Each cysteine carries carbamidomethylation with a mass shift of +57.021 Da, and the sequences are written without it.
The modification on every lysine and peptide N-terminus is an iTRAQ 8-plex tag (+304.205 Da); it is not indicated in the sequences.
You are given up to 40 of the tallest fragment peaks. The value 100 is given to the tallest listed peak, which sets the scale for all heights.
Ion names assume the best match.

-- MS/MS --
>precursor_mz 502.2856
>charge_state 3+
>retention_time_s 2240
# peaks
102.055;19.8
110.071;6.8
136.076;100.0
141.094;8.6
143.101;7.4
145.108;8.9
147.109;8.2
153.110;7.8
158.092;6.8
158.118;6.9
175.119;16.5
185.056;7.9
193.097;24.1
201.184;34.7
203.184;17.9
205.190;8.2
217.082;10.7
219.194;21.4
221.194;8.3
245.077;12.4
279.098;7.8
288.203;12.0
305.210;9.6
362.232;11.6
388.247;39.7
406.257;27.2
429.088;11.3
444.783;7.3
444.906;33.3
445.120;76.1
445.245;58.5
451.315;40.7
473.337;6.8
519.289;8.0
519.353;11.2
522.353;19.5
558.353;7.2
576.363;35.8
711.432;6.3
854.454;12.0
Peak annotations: imm(E) at 102.055, imm(Y) at 136.076, intact tag at 305.210, b1 at 406.257, y1 at 451.315, y2 at 522.353, b3-H2O at 558.353, b3 at 576.363, b5 at 854.454
Candidates, best first:
  TLGYDEAK, 0.99
Elemental formula: C53[13C]14H109N15[15N]2O21; Precursor error: -3.0 ppm; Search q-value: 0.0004; Protein: Espin (Espn, Q63618); Measured neutral mass: 1503.835 Da; Residues whose order the peaks leave open: L2-G3, Y4-D5

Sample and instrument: Taxon: Rattus rattus. Digestion: trypsin. The measurements used LTQ Orbitrap Velos as the mass spectrometer and HCD for fragmentation.